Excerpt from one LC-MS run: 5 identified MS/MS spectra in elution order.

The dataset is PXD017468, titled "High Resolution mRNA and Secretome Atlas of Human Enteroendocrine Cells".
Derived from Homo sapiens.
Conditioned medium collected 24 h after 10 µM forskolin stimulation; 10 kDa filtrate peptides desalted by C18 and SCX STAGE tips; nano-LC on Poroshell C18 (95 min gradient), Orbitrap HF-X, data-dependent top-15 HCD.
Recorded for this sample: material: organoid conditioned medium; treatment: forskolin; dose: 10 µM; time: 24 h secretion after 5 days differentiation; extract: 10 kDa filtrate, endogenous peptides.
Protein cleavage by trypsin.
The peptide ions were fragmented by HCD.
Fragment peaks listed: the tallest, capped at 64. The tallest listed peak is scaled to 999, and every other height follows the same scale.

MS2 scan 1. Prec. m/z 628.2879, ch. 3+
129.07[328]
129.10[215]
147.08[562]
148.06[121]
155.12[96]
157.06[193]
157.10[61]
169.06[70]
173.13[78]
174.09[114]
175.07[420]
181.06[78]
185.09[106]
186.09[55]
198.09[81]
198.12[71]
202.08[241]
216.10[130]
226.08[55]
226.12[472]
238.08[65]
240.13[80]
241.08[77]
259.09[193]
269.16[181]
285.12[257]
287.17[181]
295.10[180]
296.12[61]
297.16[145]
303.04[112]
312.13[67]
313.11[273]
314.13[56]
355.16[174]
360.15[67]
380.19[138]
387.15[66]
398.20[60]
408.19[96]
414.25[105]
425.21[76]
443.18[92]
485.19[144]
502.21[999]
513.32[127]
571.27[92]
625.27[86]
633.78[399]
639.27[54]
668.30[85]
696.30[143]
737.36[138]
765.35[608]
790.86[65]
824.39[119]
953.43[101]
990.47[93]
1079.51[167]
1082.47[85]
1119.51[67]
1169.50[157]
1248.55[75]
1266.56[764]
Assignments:
y1	148.06
y4	502.21
y5	639.27
y6	696.30
y7	824.39
y8	953.43
y9	1082.47
y10	1169.50
y11	1266.56
y11^2	633.78
y15^2	790.86
b2	175.07
b4	360.15
y2-H2O	259.09
y3-H2O	387.15
y4-NH3	485.19
y11-H2O	1248.55
y11-NH3^2	625.27
b2-H2O	157.06
b3-H2O	285.12
a2	147.08
int. PS-CO	157.10
int. PS	185.09
int. QG	186.09
int. SQ-H2O	198.09
int. PQ-CO	198.12
int. GGS	202.08
int. SQ	216.10
int. PQ	226.12
int. PSE-H2O	296.12
int. PSE	314.13
int. PQE	355.16
int. PSEE	443.18
int. PSEEK	571.27
Top candidate: SSQGGSLPSEEKGHPQEE
Chance of being right: 0.99
Next best: none close

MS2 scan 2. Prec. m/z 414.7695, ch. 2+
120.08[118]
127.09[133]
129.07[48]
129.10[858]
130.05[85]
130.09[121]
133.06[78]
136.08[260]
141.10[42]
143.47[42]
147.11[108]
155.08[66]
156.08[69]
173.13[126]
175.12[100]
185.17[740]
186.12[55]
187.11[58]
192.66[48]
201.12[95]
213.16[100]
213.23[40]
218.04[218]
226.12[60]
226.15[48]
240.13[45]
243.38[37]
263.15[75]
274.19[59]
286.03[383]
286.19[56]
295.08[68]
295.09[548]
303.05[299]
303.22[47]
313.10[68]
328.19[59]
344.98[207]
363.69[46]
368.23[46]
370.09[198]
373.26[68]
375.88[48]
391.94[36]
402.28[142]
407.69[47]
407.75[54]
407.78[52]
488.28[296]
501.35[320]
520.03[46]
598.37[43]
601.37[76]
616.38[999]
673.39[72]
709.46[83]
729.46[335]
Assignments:
y1	147.11
y2	303.22
y3	402.28
y4	501.35
y5	616.38
y6	729.46
b2	213.16
b3	328.19
y1-H2O	129.10
y1-NH3	130.09
y2-NH3	286.19
y5-H2O	598.37
a2	185.17
Top candidate: VLDVVRK
Chance of being right: 0.99
Next best: none close

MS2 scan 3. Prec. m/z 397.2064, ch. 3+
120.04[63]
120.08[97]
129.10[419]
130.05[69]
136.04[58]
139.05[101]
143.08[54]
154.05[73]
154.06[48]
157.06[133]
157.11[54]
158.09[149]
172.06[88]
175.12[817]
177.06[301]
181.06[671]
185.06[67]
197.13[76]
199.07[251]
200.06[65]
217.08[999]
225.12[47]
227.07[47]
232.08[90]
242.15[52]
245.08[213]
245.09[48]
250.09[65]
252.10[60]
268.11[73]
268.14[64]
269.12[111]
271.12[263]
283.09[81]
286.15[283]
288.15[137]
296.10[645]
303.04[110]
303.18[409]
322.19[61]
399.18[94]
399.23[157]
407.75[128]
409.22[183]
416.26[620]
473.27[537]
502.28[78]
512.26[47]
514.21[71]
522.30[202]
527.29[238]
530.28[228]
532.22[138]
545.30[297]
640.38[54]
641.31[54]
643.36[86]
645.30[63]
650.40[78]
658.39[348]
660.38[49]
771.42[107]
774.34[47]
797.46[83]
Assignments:
y1	175.12
y2	303.18
y3	416.26
y4	545.30
y5	658.39
y6^2	407.75
y7^2	473.27
b2	245.08
b4	532.22
b5	645.30
b6	774.34
y1-H2O	157.11
y1-NH3	158.09
y2-NH3	286.15
y3-NH3	399.23
y4-H2O	527.29
y5-H2O	640.38
y6-NH3	797.46
b2-H2O	227.07
b4-H2O	514.21
a2	217.08
int. LQ	242.15
int. MR	288.15
int. EMRL	530.28
Top candidate: DEMRLELQR
Chance of being right: 0.99
Next best: none close

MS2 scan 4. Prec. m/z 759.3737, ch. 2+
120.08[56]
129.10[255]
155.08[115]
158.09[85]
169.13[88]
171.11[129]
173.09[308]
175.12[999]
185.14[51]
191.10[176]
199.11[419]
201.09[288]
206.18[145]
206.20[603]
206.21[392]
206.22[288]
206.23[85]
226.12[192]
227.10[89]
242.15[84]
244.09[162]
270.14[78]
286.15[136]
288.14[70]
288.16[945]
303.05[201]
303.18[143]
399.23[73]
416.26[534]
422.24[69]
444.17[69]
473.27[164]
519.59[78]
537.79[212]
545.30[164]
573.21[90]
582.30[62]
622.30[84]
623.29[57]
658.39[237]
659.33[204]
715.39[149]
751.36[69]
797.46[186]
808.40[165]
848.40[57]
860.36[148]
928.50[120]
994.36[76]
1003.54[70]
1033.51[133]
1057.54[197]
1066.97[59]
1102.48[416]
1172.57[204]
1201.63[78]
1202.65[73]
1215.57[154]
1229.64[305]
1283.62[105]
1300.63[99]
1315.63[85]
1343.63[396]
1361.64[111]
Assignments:
y1	175.12
y2	303.18
y3	416.26
y4	545.30
y5	658.39
y7^2	473.27
y8^2	537.79
y10^2	659.33
b2	201.09
b4	444.17
b5	573.21
b7	860.36
b9	1102.48
b10	1215.57
b11	1343.63
y1-NH3	158.09
y2-NH3	286.15
y3-NH3	399.23
y6-NH3	797.46
y7-NH3	928.50
y8-NH3	1057.54
y9-NH3	1172.57
y10-NH3	1300.63
a2	173.09
a11	1315.63
int. LQ	242.15
int. QD	244.09
Top candidate: AEQDEMRLELQR
Chance of being right: 0.99
Next best: none close

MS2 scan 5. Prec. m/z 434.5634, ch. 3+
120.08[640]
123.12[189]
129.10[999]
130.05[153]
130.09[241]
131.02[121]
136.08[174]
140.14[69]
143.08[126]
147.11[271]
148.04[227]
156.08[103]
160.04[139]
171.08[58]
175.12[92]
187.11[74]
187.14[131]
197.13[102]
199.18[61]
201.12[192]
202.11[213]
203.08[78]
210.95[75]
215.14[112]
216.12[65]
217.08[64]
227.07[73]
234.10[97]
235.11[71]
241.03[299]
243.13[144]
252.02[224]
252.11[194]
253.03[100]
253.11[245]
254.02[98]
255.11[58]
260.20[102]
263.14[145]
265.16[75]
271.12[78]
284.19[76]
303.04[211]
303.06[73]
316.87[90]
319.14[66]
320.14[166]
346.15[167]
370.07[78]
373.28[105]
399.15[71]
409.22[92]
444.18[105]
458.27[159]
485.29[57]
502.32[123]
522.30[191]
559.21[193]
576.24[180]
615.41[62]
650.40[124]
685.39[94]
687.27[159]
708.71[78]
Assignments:
y1	147.11
y2	260.20
y3	373.28
y3^2	187.14
y4	502.32
y5	615.41
b4	444.18
b5	559.21
b6	687.27
y1-H2O	129.10
y1-NH3	130.09
b2-NH3	255.11
b3-H2O^2	156.08
Top candidate: DRGDDQLELIK
Chance of being right: 0.99
Next best: none close